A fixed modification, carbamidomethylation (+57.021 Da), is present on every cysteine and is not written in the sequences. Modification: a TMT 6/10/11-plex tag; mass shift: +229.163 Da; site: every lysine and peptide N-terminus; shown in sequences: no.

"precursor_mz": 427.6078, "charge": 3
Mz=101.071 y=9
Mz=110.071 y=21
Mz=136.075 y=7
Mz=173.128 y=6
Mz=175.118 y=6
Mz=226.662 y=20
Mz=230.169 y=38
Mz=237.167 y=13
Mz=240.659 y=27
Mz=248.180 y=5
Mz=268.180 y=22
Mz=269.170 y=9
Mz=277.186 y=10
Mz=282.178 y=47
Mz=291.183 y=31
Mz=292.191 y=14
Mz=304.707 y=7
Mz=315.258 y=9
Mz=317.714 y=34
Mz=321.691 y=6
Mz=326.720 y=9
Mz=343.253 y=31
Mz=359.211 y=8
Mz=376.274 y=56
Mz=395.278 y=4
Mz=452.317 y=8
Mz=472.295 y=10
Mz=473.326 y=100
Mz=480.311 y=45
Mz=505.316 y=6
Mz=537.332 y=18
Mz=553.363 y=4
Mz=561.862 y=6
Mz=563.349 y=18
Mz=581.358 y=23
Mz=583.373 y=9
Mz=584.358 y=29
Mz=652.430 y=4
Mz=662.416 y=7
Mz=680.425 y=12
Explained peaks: 376.274 y1 +K, 473.326 y2 +P, 237.167 y2++, 359.211 b1 +E, 537.332 b3-H2O, 230.169 cleaved tag
Candidate: EPVPRPK
ID confidence: high
Modifications: only the fixed ones
Monoisotopic mass: 1279.8018 Da
Precursor error: -0.2 ppm
Matched intensity: 31%
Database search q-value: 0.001
Neutral mass: 1279.802 Da
Residues whose order the peaks leave open: P2-R5

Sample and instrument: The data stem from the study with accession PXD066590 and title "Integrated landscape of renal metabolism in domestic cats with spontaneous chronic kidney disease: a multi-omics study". Species sampled: Felis catus. Sample conditions: material: kidney cortex. Enzyme: trypsin. Which instrument? Orbitrap Fusion Lumos.